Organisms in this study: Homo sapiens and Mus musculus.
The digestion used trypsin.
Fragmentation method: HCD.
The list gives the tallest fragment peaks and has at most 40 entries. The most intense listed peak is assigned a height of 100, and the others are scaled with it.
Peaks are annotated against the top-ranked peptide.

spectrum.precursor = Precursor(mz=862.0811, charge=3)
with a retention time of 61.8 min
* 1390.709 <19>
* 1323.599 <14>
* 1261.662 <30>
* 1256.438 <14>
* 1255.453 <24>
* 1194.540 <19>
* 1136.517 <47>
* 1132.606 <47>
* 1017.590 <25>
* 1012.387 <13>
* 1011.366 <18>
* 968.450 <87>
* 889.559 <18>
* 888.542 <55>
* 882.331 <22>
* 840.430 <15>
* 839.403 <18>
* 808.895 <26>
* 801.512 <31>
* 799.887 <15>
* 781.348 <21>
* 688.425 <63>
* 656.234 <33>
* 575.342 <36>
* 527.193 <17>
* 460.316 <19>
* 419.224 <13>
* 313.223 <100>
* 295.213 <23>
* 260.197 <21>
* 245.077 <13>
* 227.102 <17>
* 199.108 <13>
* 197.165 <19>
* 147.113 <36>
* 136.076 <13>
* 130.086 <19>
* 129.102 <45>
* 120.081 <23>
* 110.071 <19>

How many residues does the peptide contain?
A total of 24 residues.

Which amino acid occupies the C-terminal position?
The residue is lysine (K).

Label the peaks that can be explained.
129.102 y1-H2O, 130.086 y1-NH3, 147.113 y1, 199.108 EP-CO internal, 227.102 EP internal, 245.077 DE internal, 260.197 y2, 295.213 b3-H2O, 313.223 b3, 460.316 y4, 527.193 PPGCGD internal, 575.342 y5, 688.425 y6, 799.887 y14-H2O^2, 801.512 y7, 808.895 y14^2, 839.403 b9, 888.542 y8, 968.450 b10, 1017.590 y9, 1132.606 y10, 1136.517 y21^2, 1194.540 b12, 1261.662 y11, 1323.599 b13, 1390.709 y12

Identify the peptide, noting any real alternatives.
* KAIPPGCGDEPEEEDESILDTVIK: near certain, 99%

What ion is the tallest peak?
At m/z 313.223 the ion is b3, which denotes the first 3 residues (KAI), charge 1+.

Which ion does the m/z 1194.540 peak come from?
The annotation at m/z 1194.540 is b12, which stands for the first 12 residues (KAIPPGCGDEPE), charge 1+.

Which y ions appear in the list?
y1, y2, y4, y5, y6, y7, y8, y9, y10, y11, y12, y14 and y21.

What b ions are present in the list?
b3, b9, b10, b12 and b13.